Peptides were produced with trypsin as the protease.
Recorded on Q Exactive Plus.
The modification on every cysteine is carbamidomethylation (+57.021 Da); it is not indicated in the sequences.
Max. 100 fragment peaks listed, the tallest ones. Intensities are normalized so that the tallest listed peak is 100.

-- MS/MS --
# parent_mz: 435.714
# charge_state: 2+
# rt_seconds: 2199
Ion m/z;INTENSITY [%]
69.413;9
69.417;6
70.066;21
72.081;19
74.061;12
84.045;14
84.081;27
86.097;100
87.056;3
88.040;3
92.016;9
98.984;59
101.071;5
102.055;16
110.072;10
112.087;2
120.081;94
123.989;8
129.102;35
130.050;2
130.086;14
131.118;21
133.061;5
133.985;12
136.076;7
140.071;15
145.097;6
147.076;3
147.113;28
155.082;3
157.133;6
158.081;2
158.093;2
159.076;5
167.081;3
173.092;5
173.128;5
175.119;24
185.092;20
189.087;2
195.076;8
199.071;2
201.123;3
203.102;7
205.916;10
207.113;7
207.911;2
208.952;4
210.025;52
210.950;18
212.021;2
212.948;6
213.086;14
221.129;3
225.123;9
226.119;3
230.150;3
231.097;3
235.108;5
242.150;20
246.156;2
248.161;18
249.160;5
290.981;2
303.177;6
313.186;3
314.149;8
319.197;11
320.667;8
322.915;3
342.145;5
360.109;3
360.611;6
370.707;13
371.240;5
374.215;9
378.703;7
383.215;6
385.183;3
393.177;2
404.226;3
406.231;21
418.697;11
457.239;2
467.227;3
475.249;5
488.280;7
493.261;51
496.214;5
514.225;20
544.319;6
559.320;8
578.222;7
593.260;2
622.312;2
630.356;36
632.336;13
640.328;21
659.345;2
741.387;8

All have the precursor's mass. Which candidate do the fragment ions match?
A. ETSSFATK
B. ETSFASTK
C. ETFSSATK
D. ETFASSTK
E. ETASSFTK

Which one? C, ETFSSATK. b and y ions matched in the spectrum: 7 for A, 7 for B, 9 for C, 7 for D and 6 for E.

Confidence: near certain
Peak assignments: imm. F = 120.081, y5 = 493.261, y1-H2O = 129.102, y1 = 147.113, imm. K-NH3 = 84.081, y4 = 406.231, y6 = 640.328, y2 = 248.161, a1 = 102.055, b2-H2O = 213.086, imm. E-H2O = 84.045, y1-NH3 = 130.086, imm. T = 74.061, y3 = 319.197, y7 = 741.387, y6(2+) = 320.667, a2 = 203.102, y5-H2O = 475.249, b2 = 231.097, y2-H2O = 230.150, y6-H2O = 622.312, internal FSSA = 393.177